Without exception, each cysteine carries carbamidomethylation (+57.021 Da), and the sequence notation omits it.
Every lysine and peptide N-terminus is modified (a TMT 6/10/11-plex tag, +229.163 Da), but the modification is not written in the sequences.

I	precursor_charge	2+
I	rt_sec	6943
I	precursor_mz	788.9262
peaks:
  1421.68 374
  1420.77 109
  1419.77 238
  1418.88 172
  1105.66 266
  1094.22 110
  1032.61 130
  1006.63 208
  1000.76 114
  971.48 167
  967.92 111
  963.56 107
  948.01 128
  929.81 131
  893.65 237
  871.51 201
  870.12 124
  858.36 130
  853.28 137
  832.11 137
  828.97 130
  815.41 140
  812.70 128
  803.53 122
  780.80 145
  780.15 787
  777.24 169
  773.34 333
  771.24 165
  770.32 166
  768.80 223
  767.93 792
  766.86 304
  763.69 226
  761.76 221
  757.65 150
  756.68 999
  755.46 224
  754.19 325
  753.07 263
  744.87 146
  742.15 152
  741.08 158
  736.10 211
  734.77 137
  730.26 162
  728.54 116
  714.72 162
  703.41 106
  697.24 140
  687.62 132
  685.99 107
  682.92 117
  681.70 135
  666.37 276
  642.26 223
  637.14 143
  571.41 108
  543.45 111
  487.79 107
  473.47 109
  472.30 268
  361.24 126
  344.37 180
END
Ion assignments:
1006.63 → y8
1105.66 → y9
344.37 → b1
472.30 → b2
571.41 → b3
642.26 → b4
770.32 → b5
871.51 → b6
543.45 → a3
780.15 → precursor-H2O++
473.47 → b2 13C
Top hit: NQVAQTWTMLR
Chance of being right: 98%
Elemental formula: C66[13C]4H114N19[15N]O19S | Calculated monoisotopic mass: 1575.8394 Da | Error: -1.0 ppm | Cleavages seen: 6 of 10 | From protein: GATOR2 complex protein WDR24 (WDR24, Q96S15) | Residues: 443-453

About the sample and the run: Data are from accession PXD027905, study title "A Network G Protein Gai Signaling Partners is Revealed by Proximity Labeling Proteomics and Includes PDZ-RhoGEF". Biological source: Homo sapiens. The enzyme used for digestion was trypsin. Recorded with CID fragmentation (instrument: Orbitrap Fusion). Fragment masses are of low resolution, good to about 0.5 m/z.